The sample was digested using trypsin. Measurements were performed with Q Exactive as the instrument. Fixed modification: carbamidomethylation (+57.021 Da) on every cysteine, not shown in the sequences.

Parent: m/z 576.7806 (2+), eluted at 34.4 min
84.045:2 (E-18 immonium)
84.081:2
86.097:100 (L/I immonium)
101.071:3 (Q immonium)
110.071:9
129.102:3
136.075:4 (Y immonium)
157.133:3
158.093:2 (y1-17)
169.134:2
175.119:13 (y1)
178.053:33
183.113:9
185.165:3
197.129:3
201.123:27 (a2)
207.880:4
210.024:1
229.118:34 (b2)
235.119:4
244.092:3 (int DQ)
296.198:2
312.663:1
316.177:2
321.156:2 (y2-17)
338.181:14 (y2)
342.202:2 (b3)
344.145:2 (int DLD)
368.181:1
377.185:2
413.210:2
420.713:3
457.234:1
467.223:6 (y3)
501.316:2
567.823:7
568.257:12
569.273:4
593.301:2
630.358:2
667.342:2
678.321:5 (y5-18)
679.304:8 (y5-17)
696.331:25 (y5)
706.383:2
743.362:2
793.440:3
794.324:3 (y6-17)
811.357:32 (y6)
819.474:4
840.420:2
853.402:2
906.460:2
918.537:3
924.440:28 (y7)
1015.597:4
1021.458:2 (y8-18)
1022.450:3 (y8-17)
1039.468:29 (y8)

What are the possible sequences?
IDLDQTEYR (0.99)